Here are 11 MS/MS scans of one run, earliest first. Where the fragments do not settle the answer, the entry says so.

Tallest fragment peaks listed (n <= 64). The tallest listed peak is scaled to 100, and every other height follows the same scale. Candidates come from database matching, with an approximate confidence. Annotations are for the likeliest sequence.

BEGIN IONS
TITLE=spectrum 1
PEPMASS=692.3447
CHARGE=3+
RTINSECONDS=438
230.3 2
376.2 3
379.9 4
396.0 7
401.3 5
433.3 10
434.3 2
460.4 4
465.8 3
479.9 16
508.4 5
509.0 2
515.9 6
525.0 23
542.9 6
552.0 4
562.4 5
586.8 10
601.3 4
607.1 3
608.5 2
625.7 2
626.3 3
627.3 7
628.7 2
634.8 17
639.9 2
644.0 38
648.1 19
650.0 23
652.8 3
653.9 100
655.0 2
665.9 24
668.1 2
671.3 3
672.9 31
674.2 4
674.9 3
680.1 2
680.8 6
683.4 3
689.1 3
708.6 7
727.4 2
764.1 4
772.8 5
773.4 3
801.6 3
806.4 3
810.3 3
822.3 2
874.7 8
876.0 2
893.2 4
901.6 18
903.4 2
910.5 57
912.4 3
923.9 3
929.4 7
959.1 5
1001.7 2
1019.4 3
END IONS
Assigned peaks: 376.2 y1 | 433.3 y2 | 434.3 y2 isotope | 479.9 b5++ | 508.4 b6++ | 542.9 b7-H3PO4++ | 562.4 y3 | 586.8 b8-H3PO4++ | 644.0 b9-H3PO4++ | 708.6 b10-H3PO4++ | 772.8 b11-H3PO4++ | 806.4 y5 | 1019.4 y8-H3PO4
Proposed peptide: [TMT6plex]-K[TMT6plex]GNAEGS[Phospho]SDEEGK[TMT6plex]
Conf.: more likely than not, 75%
Lower-ranked matches: [TMT6plex]-K[TMT6plex]GNAEGSS[Phospho]DEEGK[TMT6plex] [less likely, 25%]
Protein match: Hepatoma-derived growth factor (HDGF, P51858)
Position in protein: 126-138
Species: Homo sapiens
Measured neutral mass: 2074.012 Da

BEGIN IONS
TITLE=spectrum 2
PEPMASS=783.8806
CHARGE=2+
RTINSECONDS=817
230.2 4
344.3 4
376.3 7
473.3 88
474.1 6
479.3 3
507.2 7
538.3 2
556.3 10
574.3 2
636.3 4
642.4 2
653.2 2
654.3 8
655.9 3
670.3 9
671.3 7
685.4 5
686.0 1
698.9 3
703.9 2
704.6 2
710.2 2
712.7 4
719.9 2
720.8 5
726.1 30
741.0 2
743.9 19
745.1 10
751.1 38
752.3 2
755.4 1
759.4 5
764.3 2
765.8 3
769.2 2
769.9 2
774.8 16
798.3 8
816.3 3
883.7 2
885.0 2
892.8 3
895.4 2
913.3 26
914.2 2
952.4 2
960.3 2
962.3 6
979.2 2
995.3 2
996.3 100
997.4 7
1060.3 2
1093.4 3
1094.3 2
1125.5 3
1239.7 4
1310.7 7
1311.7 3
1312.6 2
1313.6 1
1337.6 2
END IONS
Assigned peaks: 376.3 y1 | 473.3 y2 | 474.1 y2 isotope | 479.3 a2 | 507.2 b2 | 556.3 y3-H3PO4 | 636.3 y3-H2O | 654.3 y3 | 670.3 b3 | 774.8 prec-H2O++ | 798.3 b4 | 895.4 b5-H2O | 913.3 b5 | 914.2 b5 isotope | 996.3 b6-H3PO4 | 997.4 b6-H3PO4 isotope | 1060.3 y6 | 1093.4 b7-H3PO4 | 1125.5 y7-H3PO4
Proposed peptide: [TMT6plex]-NYYQDT[Phospho]PK[TMT6plex]
Conf.: almost certain, 99%
Lower-ranked matches: none
Protein match: Nucleolar protein 16 (NOP16, Q9Y3C1)
Position in protein: 139-146
Species: Homo sapiens
Measured neutral mass: 1565.747 Da

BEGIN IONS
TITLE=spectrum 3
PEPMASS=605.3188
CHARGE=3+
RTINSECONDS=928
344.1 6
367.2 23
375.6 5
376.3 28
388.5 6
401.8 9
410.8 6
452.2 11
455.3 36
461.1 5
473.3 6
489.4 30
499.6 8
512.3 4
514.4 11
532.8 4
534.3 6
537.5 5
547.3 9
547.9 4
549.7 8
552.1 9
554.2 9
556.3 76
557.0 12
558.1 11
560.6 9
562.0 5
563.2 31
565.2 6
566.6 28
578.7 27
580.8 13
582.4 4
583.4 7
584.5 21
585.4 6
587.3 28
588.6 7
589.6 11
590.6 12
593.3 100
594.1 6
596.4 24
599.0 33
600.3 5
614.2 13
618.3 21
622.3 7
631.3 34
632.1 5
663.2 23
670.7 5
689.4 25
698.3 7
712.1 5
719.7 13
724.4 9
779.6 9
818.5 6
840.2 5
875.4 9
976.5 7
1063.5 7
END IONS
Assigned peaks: 376.3 y1 | 455.3 b2-H3PO4 | 489.4 y2 | 514.4 b8-H3PO4++ | 554.2 b8-H2O++ | 563.2 b8++ | 599.0 b9++ | 600.3 y3-H2O | 614.2 b10-H3PO4++ | 618.3 y3 | 631.3 y10++ | 663.2 b10++ | 670.7 b11-H3PO4++ | 689.4 y4 | 818.5 y5 | 875.4 y6 | 976.5 y7 | 1063.5 y8
Proposed peptide: [TMT6plex]-RS[Phospho]PTSTGEAELK[TMT6plex]
Conf.: more likely than not, 65%
Lower-ranked matches: [TMT6plex]-RSPTS[Phospho]TGEAELK[TMT6plex] [less likely, 20%]; [TMT6plex]-RSPT[Phospho]STGEAELK[TMT6plex] [less likely, 10%]
Protein match: MAP/microtubule affinity-regulating kinase 4 (MARK4, Q96L34)
Position in protein: 437-448
Species: Homo sapiens
Measured neutral mass: 1812.935 Da

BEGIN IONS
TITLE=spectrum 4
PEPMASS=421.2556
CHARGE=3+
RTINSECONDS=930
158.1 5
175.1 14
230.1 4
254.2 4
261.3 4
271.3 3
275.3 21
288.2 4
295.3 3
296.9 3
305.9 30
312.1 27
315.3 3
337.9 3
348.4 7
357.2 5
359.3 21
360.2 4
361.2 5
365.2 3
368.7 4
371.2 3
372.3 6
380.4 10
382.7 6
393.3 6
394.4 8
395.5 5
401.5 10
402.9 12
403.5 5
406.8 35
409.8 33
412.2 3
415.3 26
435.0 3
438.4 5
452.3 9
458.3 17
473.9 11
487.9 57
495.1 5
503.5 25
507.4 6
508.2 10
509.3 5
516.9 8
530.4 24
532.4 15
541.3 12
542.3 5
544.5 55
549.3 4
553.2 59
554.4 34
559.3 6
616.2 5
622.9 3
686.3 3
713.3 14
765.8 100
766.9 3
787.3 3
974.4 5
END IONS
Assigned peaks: 158.1 y1-NH3 | 175.1 y1 | 275.3 b2++ | 288.2 y2 | 357.2 y7++ | 359.3 y3 | 360.2 y3 isotope | 365.2 a1 | 393.3 b1 | 402.9 b5++ | 415.3 prec-H2O+++ | 452.3 b6++ | 458.3 y4 | 487.9 b7++ | 532.4 b2-NH3 | 541.3 y5-H2O | 544.5 b8++ | 549.3 b2 | 559.3 y5 | 616.2 y6 | 713.3 y7
Proposed peptide: [TMT6plex]-YRPGTVALR
Conf.: almost certain, 99%
Lower-ranked matches: none
Measured neutral mass: 1260.745 Da

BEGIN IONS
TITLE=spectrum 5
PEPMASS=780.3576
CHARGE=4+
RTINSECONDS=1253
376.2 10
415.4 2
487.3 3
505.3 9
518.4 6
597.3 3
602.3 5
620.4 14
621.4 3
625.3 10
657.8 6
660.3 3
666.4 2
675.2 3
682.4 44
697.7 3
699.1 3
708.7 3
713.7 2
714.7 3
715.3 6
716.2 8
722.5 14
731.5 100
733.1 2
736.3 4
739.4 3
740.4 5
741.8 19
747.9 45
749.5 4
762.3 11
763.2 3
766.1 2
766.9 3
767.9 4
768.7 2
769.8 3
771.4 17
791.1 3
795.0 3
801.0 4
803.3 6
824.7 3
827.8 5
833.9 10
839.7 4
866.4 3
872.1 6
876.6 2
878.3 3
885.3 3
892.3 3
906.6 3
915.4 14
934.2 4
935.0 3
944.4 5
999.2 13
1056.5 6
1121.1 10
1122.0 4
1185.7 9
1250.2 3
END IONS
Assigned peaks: 376.2 y1 | 487.3 y2-H2O | 505.3 y2 | 602.3 y3-H2O | 620.4 y3 | 621.4 y3 isotope | 741.8 y10++ | 749.5 y4 | 762.3 b10++ | 878.3 y5 | 999.2 b14++ | 1056.5 b15++ | 1121.1 b16++ | 1185.7 b17++ | 1250.2 b18++
Proposed peptide: [TMT6plex]-NGSLDS[Phospho]PGK[TMT6plex]QDTEEDEEEDEK[TMT6plex]
Conf.: about even, 60%
Lower-ranked matches: [TMT6plex]-NGSLDSPGK[TMT6plex]QDT[Phospho]EEDEEEDEK[TMT6plex] [about even, 40%]
Protein match: Nuclear migration protein nudC (NUDC, Q9Y266)
Position in protein: 134-154
Species: Homo sapiens
Measured neutral mass: 3117.401 Da

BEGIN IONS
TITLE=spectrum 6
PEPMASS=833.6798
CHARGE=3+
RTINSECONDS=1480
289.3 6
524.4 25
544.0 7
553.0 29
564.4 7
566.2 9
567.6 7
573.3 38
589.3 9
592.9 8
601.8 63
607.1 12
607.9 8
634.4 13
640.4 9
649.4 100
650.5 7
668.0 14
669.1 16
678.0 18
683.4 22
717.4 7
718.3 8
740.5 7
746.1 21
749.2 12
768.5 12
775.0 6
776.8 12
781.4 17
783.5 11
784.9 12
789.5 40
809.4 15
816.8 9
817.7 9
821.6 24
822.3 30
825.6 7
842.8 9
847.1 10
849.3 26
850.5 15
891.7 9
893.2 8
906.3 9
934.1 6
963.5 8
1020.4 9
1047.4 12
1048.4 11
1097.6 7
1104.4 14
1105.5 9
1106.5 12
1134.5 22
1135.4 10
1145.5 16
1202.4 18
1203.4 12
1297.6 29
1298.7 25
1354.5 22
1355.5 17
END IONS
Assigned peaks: 289.3 y3 | 524.4 y13-H3PO4++ or y12++ | 564.4 y13-H2O++ | 566.2 y6 | 573.3 y13++ | 589.3 b4 | 601.8 y14++ | 634.4 y15-H3PO4++ | 649.4 b11++ | 678.0 b12++ | 683.4 y15++ | 717.4 b13-H2O++ | 740.5 y16++ | 776.8 y19-H3PO4++ | 783.5 b15++ | 816.8 y19-H2O++ | 825.6 y19++ | 849.3 b6 | 850.5 b6 isotope | 893.2 y11-H3PO4 | 906.3 b7 | 963.5 b8 | 1020.4 b9 | 1047.4 y13-H3PO4 | 1104.4 y14-H3PO4 | 1105.5 y14-H3PO4 isotope | 1134.5 b10 or b23++ | 1145.5 y13 | 1202.4 y14 | 1203.4 y14 isotope | 1297.6 b11 | 1298.7 b11 isotope | 1354.5 b12 | 1355.5 b12 isotope
Proposed peptide: [TMT6plex]-NMGGPYGGGNYGPGGSGGS[Phospho]GGYGGR
Conf.: highly likely, 85%
Lower-ranked matches: [TMT6plex]-NMGGPYGGGNYGPGGS[Phospho]GGSGGYGGR [less likely, 10%]
Protein match: Heterogeneous nuclear ribonucleoproteins A2/B1 (HNRNPA2B1, P22626)
Position in protein: 326-350
Species: Homo sapiens
Measured neutral mass: 2498.018 Da

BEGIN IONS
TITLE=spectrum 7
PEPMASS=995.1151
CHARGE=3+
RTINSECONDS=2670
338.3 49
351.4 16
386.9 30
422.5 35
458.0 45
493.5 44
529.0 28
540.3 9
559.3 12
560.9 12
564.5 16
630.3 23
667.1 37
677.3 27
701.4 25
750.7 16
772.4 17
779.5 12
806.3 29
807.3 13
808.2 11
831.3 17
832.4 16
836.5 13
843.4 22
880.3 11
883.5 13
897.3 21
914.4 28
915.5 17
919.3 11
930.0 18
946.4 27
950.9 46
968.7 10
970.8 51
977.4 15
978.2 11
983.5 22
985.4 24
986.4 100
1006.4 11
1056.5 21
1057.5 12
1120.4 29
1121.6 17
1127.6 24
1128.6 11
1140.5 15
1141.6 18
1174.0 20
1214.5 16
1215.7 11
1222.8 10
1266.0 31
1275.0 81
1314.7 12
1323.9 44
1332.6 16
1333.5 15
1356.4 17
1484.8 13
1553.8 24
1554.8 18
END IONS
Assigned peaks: 338.3 y2 | 351.4 b7++ | 422.5 b9++ | 458.0 b10++ | 493.5 b11++ | 540.3 y4 | 559.3 b5 | 560.9 y9++ | 564.5 b13++ | 630.3 b6 | 667.1 y19+++ or y11++ | 677.3 y5 | 701.4 b7 or y12-H3PO4++ | 772.4 b8 | 779.5 y14-H3PO4++ or y24-H2O+++ | 806.3 y6 | 807.3 y6 isotope | 836.5 y16-H3PO4++ | 843.4 b9 | 883.5 b21-H3PO4++ | 914.4 b10 | 915.5 b10 isotope | 919.3 y7 | 950.9 y19-H3PO4++ | 985.4 b11 | 986.4 y20-H3PO4++ | 1006.4 y8 | 1056.5 b12 | 1057.5 b12 isotope | 1120.4 y9 | 1121.6 y9 isotope | 1127.6 b13 | 1128.6 b13 isotope | 1174.0 b26-H3PO4++ | 1214.5 b14 or b26-NH3++ | 1222.8 b26++ | 1266.0 b27++ | 1275.0 b28-H3PO4++ | 1314.7 b28-H2O++ | 1323.9 b28++ | 1332.6 y11 | 1333.5 y11 isotope | 1356.4 b29-H3PO4++ | 1484.8 b18 | 1553.8 b19-H3PO4 | 1554.8 b19-H3PO4 isotope
Proposed peptide: [TMT6plex]-GGGSAAAAAAAAASGGGVS[Phospho]PDNSIEHSDYR
Conf.: almost certain, 99%
Lower-ranked matches: none
Protein match: Pre-B-cell leukemia transcription factor 2 (PBX2, P40425)
Position in protein: 133-162
Species: Homo sapiens
Measured neutral mass: 2982.323 Da

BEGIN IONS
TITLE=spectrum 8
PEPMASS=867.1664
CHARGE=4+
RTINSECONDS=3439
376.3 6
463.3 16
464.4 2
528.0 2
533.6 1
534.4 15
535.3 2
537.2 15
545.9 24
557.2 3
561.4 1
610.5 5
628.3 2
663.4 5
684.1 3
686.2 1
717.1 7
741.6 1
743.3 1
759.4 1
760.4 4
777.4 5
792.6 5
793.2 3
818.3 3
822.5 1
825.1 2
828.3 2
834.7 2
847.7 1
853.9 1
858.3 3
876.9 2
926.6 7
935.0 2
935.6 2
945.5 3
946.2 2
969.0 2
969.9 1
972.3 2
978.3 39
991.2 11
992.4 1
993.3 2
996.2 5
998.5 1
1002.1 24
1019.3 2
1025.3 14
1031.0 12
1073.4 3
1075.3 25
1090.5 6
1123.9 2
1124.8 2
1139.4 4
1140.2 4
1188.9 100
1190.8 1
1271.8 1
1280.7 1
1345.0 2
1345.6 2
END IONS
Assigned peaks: 376.3 y1 | 463.3 y2 | 464.4 y2 isotope | 534.4 y3 | 535.3 y3 isotope | 545.9 y8++ | 610.5 y9++ | 663.4 y4 | 777.4 y5 | 876.9 b13++ | 978.3 b23+++ | 991.2 b15++ | 1002.1 b24+++ | 1031.0 b25+++ | 1075.3 b17-H3PO4++ | 1090.5 y8 | 1139.4 b18-H3PO4++ | 1188.9 b18++ | 1345.6 b21++
Proposed peptide: [TMT6plex]-HVIADQEVMETNRVES[Phospho]VEPSENEASK[TMT6plex]
Conf.: almost certain, 98%
Lower-ranked matches: none
Protein match: Pinin (PNN, Q9H307)
Position in protein: 398-423
Species: Homo sapiens
Measured neutral mass: 3464.636 Da

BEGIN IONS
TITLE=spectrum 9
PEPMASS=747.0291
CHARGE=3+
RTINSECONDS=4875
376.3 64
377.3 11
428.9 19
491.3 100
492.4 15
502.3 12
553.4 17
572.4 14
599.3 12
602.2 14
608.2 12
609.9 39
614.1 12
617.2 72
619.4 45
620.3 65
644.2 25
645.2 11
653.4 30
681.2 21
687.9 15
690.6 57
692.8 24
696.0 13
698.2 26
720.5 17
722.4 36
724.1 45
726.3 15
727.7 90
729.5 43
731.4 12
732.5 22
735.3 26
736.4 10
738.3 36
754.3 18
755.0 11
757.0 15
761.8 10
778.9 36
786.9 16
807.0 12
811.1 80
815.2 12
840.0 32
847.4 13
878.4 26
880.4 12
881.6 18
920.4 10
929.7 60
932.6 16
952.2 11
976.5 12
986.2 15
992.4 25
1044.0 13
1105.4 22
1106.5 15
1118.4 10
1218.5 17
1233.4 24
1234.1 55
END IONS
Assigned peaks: 376.3 y1 | 377.3 y1 isotope | 491.3 y2 | 492.4 y2 isotope | 553.4 b7++ | 609.9 b8++ | 619.4 y3 | 653.4 b9++ | 687.9 b10-H2O++ | 726.3 b4 | 732.5 y4 | 754.3 b11++ | 761.8 b12-H3PO4++ | 811.1 b12++ | 847.4 y5 | 878.4 b6-H3PO4 | 932.6 b14++ | 976.5 b6 | 1105.4 b7 | 1106.5 b7 isotope | 1218.5 b8
Proposed peptide: [TMT6plex]-SLS[Phospho]ESYELSSDLQDK[TMT6plex]
Conf.: about even, 50%
Lower-ranked matches: [TMT6plex]-S[Phospho]LSESYELSSDLQDK[TMT6plex] [less likely, 30%]; [TMT6plex]-SLSES[Phospho]YELSSDLQDK[TMT6plex] [less likely, 15%]
Protein match: IQ motif and SEC7 domain-containing protein 1 (IQSEC1, Q6DN90)
Position in protein: 105-119
Species: Homo sapiens
Measured neutral mass: 2238.065 Da

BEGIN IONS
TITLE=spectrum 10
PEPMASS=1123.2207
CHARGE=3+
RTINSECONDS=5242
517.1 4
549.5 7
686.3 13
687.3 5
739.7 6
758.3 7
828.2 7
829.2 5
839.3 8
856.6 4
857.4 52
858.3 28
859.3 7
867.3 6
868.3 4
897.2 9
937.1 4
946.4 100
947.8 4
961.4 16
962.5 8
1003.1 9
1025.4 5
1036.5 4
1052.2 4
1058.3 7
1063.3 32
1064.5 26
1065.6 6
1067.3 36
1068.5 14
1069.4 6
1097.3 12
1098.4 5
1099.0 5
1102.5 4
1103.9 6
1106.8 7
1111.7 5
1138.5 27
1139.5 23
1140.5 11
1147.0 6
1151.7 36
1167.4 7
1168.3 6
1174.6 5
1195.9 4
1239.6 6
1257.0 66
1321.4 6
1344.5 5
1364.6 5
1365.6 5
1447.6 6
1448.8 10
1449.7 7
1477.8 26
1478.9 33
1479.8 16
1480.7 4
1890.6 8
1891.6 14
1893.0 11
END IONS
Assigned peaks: 686.3 y6 | 687.3 y6 isotope | 758.3 b5 | 839.3 b6-H2O | 857.4 b6 | 858.3 b6 isotope | 867.3 y7 | 897.2 y17-H3PO4++ or y16++ | 946.4 y17++ | 1063.3 y9 | 1064.5 y9 isotope | 1067.3 y19++ | 1102.5 y21-H3PO4++ | 1138.5 b9 | 1139.5 b9 isotope | 1257.0 y24-H3PO4++ | 1364.6 b11 | 1365.6 b11 isotope | 1477.8 b12
Proposed peptide: [TMT6plex]-NPESTVPIAPELPPSTSTEQPVT[Phospho]PEPTSR
Conf.: more likely than not, 80%
Lower-ranked matches: none
Measured neutral mass: 3366.640 Da

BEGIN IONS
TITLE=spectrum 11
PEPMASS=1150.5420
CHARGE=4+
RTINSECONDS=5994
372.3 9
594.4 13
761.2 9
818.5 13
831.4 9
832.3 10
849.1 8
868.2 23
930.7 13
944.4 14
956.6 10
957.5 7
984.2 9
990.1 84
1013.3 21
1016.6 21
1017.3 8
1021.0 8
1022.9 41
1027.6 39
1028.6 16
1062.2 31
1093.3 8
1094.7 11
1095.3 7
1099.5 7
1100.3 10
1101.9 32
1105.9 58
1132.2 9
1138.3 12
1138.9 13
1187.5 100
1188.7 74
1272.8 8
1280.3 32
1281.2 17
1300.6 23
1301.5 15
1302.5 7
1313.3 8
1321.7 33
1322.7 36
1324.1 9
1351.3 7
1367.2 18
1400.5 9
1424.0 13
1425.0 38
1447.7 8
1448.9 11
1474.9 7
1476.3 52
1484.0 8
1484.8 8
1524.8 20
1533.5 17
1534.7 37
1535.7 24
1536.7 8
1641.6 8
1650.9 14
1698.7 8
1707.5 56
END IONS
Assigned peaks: 372.3 b2 | 594.4 y11++ | 761.2 y7 | 831.4 b7 | 832.3 y8 | 930.7 y17++ | 944.4 b8 or y9-NH3 | 1016.6 y25+++ | 1021.0 y18++ | 1027.6 b9-H2O | 1028.6 b9-H2O isotope | 1101.9 b19++ | 1187.5 y11 | 1280.3 b20++ | 1300.6 y12 | 1301.5 y12 isotope | 1321.7 b21-H3PO4++ | 1424.0 y23++ | 1447.7 y13 | 1533.5 b24++ | 1534.7 y14
Proposed peptide: [TMT6plex]-AAPPPPALTPDS[Phospho]QTVDSSC[Carbamidomethyl]K[TMT6plex]T[Phospho]PEVSFLPEEATEEAGVR
Conf.: less likely, 15%
Lower-ranked matches: [TMT6plex]-AAPPPPALT[Phospho]PDSQTVDSSC[Carbamidomethyl]K[TMT6plex]T[Phospho]PEVSFLPEEATEEAGVR [less likely, 15%]; [TMT6plex]-AAPPPPALTPDSQTVDS[Phospho]SC[Carbamidomethyl]K[TMT6plex]T[Phospho]PEVSFLPEEATEEAGVR [less likely, 5%]; [TMT6plex]-AAPPPPALTPDSQTVDSS[Phospho]C[Carbamidomethyl]K[TMT6plex]T[Phospho]PEVSFLPEEATEEAGVR [less likely, 5%]
Measured neutral mass: 4598.139 Da

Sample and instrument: Material from Homo sapiens was analysed. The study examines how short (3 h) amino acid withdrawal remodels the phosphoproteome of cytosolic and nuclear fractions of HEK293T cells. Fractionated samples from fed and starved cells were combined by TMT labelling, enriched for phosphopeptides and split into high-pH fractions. Recorded for this sample: strain: HEK293T; material: cells; extract: phosphopeptide enrichment (Fe-NTA); fraction: 4. The protease used was trypsin. Mass spectrometer: Orbitrap Fusion Lumos. Fragmentation method: CID. Expect fragment mass errors of up to 0.5 m/z.